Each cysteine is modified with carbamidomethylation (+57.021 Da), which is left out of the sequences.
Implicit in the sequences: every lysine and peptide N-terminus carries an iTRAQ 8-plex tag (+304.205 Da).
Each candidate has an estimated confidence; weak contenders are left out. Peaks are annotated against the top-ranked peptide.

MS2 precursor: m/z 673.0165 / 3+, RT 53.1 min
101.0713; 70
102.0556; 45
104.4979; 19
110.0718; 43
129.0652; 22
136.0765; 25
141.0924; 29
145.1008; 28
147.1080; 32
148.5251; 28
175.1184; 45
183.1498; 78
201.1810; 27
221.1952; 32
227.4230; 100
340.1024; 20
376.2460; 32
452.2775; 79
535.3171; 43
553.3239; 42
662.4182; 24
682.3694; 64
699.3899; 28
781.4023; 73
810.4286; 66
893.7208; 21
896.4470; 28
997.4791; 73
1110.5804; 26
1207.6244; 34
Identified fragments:
175.1184  y1 +R
781.4023  y6
896.4470  y7 +D
997.4791  y8 +T
1110.5804  y9 +I
1207.6244  y10 +P
452.2775  b1 +F
553.3239  b2 +T
682.3694  b3 +E
810.4286  b4 +Q
535.3171  b2-H2O
101.0713  immonium Q
102.0556  immonium E
Call: FTEQPITDFCSVIR - 99%
Elemental formula: C83[13C]7H141N22[15N]O27S; Intensity explained: 54%; Cleavages seen: 9 of 13; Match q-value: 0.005

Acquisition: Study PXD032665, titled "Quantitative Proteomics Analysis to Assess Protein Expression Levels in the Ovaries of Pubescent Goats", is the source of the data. Sample origin: Capra hircus. The sample: strain: Anhui white goat; material: ovary; itraq mix: prepubertal and pubertal ovaries. Protein digestion was performed with trypsin. For these measurements the instrument was Q Exactive HF.